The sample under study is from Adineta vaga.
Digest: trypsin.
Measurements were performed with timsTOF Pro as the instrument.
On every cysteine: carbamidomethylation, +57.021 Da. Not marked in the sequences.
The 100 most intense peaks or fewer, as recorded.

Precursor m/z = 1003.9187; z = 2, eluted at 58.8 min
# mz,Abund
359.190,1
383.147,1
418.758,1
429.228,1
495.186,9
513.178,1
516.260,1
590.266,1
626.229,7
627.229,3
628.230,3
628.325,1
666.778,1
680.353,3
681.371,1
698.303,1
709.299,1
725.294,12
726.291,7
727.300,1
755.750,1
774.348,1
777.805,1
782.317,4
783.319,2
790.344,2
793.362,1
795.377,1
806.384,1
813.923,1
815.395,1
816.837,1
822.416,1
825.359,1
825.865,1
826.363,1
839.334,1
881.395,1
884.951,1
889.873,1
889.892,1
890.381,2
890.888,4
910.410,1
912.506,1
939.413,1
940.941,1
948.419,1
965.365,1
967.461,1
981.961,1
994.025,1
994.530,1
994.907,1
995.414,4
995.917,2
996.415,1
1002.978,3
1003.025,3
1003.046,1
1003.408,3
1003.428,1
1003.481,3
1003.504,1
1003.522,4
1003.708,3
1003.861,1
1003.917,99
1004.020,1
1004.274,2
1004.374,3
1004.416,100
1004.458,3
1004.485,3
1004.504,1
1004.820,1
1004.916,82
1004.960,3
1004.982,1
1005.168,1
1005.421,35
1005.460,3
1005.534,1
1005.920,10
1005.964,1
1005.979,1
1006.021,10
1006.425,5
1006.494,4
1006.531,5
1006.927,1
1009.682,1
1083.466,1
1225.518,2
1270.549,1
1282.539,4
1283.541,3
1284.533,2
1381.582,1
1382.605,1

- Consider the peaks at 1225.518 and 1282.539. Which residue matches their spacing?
  Delta = 57.021; match: glycine (G) (residue mass 57.021).

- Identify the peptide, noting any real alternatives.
  1) (+42.01)-ADEHMVGAEDDDVQFMR [99%]

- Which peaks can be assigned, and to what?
  495.186: b4, 513.178: int. DEHM, 626.229: b5, 627.229: b5 M+1, 680.353: y5, 725.294: b6, 726.291: b6 M+1, 727.300: b6 M+2, 777.805: b14 2+, 782.317: b7, 783.319: b7 M+1, 795.377: y6, 825.359: y14 2+, 825.865: y14 2+ M+1, 826.363: y14 2+ M+2, 889.873: y15 2+, 890.381: y15 2+ M+1, 910.410: y7, 994.907: precursor-H2O 2+, 995.414: precursor-NH3 2+, 995.917: precursor-NH3 2+ M+1, 996.415: precursor-NH3 2+ M+2, 1003.917: precursor 2+, 1225.518: y10, 1282.539: y11, 1283.541: y11 M+1

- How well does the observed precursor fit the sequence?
  Theoretical m/z 1003.9146; mass error +4.1 ppm.